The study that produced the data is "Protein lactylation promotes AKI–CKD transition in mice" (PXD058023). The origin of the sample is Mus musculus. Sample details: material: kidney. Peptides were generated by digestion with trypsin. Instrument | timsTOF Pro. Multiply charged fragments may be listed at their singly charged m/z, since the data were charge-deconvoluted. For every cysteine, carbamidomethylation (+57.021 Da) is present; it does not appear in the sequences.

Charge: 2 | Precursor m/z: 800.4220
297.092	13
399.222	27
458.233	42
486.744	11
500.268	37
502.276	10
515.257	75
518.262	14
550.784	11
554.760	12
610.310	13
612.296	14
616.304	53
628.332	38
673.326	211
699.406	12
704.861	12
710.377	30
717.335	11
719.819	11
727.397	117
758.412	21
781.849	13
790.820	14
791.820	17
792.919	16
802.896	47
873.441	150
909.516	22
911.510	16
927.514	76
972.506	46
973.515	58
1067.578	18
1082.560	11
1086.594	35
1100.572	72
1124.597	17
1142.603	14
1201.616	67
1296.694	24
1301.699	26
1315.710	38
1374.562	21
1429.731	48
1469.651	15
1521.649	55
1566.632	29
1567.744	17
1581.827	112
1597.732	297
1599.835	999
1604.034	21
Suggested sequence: GIDLTQVK[Lactyl]GTGPEGR
Confidence: 0.75
Also possible: other (0.25)
What each peak is: 1599.835: parent | 673.326: y7 | 873.441: y8 | 727.397: b7 | 927.514: b8 | 515.257: y5 | 1100.572: y10 | 1201.616: y11 | 616.304: y6 | 1429.731: y13 | 972.506: y9 | 458.233: y4 | 628.332: b6 | 500.268: b5 | 710.377: b7-NH3 | 399.222: b4 | 1296.694: y12-H2O | 1067.578: b10-H2O | 1124.597: b11-H2O | 1142.603: b11 | 610.310: b6-H2O | 699.406: a7 | 550.784: y10++ | 1082.560: y10-H2O